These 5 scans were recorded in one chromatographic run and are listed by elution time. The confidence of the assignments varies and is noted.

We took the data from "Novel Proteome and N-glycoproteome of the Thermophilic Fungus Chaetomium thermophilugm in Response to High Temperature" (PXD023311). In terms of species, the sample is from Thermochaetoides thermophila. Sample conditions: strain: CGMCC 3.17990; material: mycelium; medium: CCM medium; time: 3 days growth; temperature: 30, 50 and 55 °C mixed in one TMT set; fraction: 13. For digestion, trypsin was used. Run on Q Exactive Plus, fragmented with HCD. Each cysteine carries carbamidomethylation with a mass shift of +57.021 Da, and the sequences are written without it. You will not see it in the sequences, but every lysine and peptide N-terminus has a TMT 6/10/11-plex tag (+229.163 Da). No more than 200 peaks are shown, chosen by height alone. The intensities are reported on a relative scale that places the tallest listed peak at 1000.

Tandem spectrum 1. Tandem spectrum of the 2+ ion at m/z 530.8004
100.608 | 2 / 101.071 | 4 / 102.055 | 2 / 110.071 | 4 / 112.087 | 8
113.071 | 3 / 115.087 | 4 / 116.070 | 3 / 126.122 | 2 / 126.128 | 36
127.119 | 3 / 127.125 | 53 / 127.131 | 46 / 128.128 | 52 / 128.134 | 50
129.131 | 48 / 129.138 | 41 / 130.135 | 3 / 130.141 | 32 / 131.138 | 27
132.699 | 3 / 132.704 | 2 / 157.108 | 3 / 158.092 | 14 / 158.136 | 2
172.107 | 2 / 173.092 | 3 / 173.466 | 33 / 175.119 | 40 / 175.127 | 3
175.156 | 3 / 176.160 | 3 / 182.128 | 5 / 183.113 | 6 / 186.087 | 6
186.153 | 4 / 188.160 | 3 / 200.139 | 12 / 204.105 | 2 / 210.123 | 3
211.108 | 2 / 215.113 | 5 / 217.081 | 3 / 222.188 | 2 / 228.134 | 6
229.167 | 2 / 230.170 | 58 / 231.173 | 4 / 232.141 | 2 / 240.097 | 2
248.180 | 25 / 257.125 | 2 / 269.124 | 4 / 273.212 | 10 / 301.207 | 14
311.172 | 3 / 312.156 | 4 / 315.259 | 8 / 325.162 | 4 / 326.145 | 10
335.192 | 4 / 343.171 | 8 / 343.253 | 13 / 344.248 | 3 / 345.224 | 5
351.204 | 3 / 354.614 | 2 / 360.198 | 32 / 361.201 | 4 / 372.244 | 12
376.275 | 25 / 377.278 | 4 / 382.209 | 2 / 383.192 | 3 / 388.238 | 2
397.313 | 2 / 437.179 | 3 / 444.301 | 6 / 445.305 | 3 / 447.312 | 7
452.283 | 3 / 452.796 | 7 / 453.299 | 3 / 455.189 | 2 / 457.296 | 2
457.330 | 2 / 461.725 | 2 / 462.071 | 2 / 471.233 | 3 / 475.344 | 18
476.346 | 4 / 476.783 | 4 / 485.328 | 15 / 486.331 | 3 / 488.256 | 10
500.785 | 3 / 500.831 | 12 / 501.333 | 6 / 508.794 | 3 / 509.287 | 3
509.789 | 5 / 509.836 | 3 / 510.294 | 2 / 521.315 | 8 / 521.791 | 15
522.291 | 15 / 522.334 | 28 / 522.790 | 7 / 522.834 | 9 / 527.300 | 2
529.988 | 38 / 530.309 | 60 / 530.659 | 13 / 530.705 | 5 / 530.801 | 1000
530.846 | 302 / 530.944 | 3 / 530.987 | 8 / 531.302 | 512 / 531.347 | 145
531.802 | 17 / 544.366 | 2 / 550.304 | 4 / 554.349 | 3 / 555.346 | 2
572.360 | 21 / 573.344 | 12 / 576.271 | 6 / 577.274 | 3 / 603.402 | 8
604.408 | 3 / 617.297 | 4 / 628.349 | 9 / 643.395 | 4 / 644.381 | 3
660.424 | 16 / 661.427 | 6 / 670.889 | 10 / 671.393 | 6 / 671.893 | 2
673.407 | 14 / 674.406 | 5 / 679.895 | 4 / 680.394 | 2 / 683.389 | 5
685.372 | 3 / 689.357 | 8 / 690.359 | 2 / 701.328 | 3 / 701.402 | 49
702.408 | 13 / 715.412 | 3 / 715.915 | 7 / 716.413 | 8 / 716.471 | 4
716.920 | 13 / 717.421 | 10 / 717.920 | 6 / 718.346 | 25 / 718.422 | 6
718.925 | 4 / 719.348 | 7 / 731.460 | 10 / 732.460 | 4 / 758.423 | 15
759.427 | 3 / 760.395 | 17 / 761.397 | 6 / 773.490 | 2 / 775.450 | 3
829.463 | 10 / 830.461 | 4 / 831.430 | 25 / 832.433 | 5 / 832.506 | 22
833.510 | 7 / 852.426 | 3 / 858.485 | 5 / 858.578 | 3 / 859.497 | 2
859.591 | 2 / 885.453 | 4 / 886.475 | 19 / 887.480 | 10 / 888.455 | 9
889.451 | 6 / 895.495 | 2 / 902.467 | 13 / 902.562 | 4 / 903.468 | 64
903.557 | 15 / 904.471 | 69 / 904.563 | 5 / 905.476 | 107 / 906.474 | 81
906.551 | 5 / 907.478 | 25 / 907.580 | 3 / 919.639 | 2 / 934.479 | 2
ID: none found
Observed mass: 1059.586 Da

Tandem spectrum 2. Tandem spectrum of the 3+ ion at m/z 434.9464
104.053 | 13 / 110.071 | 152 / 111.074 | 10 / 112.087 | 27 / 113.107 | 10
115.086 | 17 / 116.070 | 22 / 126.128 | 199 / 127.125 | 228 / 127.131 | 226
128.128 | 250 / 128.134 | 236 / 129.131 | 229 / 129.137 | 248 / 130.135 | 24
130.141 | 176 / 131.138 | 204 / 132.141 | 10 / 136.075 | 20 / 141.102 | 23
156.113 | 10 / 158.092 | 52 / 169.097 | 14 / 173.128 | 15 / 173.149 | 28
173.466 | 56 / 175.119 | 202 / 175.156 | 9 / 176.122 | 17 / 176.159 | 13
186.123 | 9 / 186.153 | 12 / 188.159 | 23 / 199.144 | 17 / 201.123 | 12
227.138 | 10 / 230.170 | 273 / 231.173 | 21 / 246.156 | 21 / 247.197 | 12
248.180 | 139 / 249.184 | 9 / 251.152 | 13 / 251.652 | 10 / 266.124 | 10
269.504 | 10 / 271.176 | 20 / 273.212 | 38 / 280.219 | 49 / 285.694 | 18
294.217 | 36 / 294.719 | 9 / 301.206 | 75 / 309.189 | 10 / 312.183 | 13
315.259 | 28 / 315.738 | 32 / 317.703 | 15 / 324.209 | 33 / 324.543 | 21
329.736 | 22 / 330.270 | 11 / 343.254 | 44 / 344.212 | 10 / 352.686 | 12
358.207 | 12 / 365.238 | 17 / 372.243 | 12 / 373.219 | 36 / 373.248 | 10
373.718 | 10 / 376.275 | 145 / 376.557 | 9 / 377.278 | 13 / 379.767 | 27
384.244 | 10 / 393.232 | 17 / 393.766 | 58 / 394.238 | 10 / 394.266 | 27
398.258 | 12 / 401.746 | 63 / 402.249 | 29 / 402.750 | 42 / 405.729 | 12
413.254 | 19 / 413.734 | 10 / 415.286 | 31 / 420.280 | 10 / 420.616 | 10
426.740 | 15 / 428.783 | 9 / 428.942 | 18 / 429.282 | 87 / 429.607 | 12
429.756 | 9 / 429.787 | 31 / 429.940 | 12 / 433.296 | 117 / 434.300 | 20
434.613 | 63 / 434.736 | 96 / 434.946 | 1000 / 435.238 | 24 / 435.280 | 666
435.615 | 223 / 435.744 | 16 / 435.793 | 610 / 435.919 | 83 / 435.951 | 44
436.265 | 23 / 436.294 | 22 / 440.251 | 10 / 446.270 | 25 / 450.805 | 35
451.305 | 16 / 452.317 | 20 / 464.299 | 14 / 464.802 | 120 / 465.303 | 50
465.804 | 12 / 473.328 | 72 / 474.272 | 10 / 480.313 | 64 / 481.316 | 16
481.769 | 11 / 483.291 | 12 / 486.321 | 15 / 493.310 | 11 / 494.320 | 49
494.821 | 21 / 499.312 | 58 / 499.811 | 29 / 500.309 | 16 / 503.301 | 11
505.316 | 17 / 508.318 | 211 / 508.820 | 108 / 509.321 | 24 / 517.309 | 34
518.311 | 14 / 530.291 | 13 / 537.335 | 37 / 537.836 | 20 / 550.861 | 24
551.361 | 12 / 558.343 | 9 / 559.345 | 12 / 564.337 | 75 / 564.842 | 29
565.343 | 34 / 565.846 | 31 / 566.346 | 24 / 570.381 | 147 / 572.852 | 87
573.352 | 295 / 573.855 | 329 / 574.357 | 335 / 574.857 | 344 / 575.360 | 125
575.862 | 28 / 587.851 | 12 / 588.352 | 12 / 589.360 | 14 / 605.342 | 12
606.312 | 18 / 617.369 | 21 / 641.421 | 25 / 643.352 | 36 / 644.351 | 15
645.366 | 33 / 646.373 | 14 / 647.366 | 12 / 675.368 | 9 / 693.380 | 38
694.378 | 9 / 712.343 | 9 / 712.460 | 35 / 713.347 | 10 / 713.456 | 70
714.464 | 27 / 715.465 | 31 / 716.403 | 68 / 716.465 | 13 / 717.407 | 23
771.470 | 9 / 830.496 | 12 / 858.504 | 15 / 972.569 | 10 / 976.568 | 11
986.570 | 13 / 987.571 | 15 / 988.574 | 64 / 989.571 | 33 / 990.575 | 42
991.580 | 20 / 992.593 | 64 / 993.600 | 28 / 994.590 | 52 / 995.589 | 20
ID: KAQAASLR (secure, 98%)
Monoisotopic mass: 1301.8185 Da
Protein's organism: Chaetomium thermophilum
Observed mass: 1301.817 Da
Annotation: 112.087 Imm-R-NH3, 126.128 reporter, 127.125 reporter, 127.131 reporter, 128.128 reporter, 128.134 reporter, 129.131 reporter, 129.137 reporter, 130.135 reporter, 130.141 reporter, 131.138 reporter, 132.141 reporter isotope, 158.092 y_1-NH3, 175.119 y_1, 176.122 y_1 isotope, 230.170 tag ion, 231.173 tag ion isotope, 271.176 y_2-NH3, 294.217 b_1 2+, 294.719 b_1 2+ isotope, 329.736 b_2 2+, 358.207 y_3-NH3, 393.766 b_3 2+, 394.266 b_3 2+ isotope, 420.280 b_4-H2O 2+, 428.942 parent-H2O 3+, 429.282 b_4 2+, 429.787 b_4 2+ isotope, 434.946 parent 3+, 435.280 parent 3+ isotope, 435.615 parent 3+ 2nd isotope, 446.270 y_4, 464.802 b_5 2+, 465.303 b_5 2+ isotope, 465.804 b_5 2+ 2nd isotope, 499.312 b_6-H2O 2+, 499.811 b_6-H2O 2+ isotope, 500.309 b_6-H2O 2+ 2nd isotope, 508.318 b_6 2+, 508.820 b_6 2+ isotope, 509.321 b_6 2+ 2nd isotope, 517.309 y_5, 518.311 y_5 isotope, 645.366 y_6, 646.373 y_6 isotope, 716.403 y_7, 717.407 y_7 isotope

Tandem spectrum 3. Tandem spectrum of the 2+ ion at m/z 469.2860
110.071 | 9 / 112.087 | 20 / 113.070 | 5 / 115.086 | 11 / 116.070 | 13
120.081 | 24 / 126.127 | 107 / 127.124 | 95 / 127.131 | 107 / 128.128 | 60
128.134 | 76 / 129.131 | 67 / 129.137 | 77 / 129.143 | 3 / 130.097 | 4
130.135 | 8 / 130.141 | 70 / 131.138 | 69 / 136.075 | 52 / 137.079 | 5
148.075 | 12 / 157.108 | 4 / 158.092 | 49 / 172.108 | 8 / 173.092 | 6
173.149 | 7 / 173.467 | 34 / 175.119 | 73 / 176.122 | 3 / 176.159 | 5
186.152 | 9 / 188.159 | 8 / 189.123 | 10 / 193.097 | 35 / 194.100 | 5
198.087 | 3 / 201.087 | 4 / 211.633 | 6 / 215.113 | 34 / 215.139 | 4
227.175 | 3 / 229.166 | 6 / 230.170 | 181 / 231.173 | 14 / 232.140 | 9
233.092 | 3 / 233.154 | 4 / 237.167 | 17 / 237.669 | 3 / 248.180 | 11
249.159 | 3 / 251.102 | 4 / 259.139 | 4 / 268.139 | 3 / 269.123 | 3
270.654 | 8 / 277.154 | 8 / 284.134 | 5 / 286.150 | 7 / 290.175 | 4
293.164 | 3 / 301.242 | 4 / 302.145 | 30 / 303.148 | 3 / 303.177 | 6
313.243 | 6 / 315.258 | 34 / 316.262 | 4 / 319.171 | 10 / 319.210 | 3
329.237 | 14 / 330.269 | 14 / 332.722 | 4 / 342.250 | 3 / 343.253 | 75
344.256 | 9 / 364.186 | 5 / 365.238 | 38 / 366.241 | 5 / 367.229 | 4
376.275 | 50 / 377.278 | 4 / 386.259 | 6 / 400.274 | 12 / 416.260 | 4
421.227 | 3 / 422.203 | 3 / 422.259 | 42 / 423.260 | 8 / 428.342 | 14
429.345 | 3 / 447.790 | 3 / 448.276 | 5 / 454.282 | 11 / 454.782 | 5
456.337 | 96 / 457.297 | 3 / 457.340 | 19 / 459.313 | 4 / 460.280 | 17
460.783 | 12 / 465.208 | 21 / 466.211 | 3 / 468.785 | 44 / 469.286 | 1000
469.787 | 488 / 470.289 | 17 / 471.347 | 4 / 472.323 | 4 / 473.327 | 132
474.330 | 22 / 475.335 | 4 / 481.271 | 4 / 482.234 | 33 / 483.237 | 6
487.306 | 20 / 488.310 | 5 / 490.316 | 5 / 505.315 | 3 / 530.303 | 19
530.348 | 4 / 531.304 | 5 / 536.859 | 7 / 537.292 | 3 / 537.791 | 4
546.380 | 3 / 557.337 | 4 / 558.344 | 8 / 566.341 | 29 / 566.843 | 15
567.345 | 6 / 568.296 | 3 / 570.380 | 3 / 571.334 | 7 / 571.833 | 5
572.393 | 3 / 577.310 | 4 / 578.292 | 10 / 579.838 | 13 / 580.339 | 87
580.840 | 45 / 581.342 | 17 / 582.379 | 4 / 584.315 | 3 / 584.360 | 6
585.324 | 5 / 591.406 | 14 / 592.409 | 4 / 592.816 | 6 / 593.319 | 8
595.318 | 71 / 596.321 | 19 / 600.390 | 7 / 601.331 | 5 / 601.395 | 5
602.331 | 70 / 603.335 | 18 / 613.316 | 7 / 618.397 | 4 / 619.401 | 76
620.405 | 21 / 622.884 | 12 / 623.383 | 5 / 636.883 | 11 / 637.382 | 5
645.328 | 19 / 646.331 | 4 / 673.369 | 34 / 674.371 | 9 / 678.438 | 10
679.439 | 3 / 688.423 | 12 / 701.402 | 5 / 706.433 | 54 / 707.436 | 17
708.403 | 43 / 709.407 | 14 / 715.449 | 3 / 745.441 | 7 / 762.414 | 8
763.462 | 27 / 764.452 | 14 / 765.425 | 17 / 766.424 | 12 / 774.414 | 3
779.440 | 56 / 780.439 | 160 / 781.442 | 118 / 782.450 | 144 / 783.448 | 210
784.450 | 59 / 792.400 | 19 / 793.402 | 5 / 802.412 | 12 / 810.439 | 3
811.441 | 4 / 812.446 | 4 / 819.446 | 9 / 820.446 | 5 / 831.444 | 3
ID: unassigned
Observed mass: 936.557 Da

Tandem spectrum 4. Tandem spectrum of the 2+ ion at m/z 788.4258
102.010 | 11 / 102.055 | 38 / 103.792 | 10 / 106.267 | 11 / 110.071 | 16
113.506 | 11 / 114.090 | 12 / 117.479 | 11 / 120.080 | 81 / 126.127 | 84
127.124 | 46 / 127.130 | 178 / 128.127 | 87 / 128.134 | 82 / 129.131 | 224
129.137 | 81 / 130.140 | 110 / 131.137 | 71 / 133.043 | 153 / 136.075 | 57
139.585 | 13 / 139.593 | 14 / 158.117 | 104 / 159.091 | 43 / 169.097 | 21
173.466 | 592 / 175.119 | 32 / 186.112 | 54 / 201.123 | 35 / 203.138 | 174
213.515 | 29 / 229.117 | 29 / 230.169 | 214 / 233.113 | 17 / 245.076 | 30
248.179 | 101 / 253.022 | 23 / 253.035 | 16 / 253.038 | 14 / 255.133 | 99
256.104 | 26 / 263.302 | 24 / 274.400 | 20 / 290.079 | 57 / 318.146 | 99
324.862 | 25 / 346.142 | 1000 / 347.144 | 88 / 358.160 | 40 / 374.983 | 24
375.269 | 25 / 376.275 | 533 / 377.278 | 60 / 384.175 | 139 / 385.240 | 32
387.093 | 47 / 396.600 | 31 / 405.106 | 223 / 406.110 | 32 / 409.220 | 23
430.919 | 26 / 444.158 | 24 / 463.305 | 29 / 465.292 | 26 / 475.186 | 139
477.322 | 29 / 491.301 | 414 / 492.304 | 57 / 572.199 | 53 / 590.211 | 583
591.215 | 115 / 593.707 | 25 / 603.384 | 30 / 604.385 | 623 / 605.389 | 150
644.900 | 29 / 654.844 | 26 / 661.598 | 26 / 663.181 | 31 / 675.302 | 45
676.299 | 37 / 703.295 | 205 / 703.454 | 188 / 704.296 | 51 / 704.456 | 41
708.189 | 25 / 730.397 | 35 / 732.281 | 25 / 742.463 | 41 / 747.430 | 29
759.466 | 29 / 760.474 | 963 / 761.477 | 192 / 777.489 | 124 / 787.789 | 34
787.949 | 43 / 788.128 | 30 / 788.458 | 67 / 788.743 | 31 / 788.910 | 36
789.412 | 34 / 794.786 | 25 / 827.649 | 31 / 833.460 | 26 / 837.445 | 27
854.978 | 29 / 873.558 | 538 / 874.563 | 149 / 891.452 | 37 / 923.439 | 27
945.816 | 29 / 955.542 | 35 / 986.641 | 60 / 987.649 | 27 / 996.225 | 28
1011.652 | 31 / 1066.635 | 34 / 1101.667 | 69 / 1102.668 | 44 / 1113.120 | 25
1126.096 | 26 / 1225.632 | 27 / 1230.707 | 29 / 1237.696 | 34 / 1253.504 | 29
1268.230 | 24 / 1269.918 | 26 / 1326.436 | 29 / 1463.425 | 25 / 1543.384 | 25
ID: no reliable match
Observed mass: 1574.837 Da

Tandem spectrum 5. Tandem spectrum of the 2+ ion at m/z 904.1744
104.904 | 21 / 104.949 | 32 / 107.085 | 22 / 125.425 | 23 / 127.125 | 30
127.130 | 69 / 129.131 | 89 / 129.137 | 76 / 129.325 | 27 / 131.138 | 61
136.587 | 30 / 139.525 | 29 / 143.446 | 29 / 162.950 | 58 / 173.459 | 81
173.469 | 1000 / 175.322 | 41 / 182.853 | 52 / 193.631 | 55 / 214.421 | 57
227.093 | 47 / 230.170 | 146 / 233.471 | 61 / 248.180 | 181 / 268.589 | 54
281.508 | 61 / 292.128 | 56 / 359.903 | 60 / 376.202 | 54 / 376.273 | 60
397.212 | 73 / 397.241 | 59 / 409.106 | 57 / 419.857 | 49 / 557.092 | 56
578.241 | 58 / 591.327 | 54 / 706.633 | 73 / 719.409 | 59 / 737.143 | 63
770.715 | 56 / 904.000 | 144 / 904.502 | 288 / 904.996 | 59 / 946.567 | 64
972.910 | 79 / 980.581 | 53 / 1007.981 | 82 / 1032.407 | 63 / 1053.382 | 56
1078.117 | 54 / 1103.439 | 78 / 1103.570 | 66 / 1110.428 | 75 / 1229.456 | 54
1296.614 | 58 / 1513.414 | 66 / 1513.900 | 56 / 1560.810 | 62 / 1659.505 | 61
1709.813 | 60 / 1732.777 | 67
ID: none found
Observed mass: 1806.334 Da